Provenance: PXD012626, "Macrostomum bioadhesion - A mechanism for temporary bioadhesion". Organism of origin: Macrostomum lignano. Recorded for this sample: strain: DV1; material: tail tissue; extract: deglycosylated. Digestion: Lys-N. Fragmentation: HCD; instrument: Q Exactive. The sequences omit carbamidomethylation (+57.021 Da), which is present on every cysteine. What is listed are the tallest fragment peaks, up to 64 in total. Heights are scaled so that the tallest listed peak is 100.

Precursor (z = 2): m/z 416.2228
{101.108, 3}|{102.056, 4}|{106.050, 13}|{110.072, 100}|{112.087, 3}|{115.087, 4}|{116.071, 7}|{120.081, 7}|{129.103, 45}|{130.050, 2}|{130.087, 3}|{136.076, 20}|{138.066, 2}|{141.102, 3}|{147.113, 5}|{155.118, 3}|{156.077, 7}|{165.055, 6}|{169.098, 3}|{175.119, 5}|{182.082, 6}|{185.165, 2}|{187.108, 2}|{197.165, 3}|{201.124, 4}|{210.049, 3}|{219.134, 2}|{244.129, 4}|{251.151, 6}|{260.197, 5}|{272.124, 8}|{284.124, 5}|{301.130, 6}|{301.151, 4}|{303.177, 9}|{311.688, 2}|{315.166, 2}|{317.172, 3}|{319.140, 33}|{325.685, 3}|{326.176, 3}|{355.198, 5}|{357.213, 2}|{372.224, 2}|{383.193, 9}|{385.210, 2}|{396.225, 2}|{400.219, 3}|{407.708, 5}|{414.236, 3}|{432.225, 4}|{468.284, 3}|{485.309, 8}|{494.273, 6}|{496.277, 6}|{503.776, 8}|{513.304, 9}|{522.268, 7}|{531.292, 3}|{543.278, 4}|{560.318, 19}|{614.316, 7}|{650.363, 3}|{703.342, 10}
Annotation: imm(H) (110.072), y2 (319.140), imm(Y) (136.076), y6 (703.342), b5 (513.304), b4-NH3 (383.193), int(GDV) (272.124), a5 (485.309), y1 (182.082), y2-H2O (301.130), b5-NH3 (496.277), int(LH) (251.151), precursor-NH3^2+ (407.708), b3-NH3 (284.124), y3 (432.225), b3 (301.151), b6-NH3^2+ (317.172), b2-NH3 (169.098), b4 (400.219), y4 (531.292), b6^2+ (325.685), b6 (650.363), a1 (101.108), a4 (372.224), int(GDVL) (385.210)
Top candidate: KGDVLHY (99%)
Modifications: none | Mass error: +2.9 ppm | Intensity explained: 54% | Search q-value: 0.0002 | Stretches of unproven order: G2-D3